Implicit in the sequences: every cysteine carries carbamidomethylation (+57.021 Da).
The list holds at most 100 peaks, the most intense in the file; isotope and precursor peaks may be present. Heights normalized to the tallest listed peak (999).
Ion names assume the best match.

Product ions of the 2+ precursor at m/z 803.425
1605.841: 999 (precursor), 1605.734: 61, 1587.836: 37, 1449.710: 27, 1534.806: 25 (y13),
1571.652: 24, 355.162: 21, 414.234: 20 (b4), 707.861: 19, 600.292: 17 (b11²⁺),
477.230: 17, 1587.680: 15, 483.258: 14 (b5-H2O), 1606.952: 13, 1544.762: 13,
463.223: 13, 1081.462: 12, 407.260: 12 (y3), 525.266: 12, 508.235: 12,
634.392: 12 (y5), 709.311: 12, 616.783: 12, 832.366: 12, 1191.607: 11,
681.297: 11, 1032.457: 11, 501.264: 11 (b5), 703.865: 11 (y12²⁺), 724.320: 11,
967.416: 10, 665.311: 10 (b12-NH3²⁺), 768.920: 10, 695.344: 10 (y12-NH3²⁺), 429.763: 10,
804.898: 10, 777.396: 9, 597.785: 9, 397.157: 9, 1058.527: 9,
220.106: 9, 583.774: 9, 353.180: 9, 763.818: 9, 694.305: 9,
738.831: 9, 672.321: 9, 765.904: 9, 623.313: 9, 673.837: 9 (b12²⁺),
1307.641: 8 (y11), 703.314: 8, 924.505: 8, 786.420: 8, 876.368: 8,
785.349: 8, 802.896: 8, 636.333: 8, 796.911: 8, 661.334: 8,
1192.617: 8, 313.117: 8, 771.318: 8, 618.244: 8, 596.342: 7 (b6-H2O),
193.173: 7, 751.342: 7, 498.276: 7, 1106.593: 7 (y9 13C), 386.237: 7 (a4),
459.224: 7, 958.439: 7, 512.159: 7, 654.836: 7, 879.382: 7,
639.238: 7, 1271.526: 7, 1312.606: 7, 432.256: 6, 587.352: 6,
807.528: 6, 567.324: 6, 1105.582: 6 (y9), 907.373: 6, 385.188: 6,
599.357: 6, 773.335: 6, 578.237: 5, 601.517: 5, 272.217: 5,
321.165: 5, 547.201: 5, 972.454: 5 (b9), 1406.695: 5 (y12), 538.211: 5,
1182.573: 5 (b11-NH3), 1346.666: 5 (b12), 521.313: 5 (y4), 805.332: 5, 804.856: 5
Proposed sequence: AKVDSLNDEINFLK
Probability: 0.90
Also possible: none in contention
PTMs: none | Calculated mass: 1604.8410 Da | Matched intensity: 60% | Cleavages seen: 9 of 13 | Precursor neutral mass: 1604.835 Da | Specificity: one end was not made by the enzyme

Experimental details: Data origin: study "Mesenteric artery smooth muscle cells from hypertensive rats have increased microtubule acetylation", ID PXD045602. Sample origin: Rattus norvegicus. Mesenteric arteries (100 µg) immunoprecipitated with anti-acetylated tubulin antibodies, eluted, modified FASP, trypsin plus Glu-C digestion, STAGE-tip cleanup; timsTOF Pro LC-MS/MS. Conditions of this sample: material: mesenteric artery; extract: anti-acetylated tubulin immunoprecipitation, trypsin and Glu-C digest. Protease used: trypsin. Instrument | timsTOF Pro. Note that fragments of known charge are reported as if singly charged.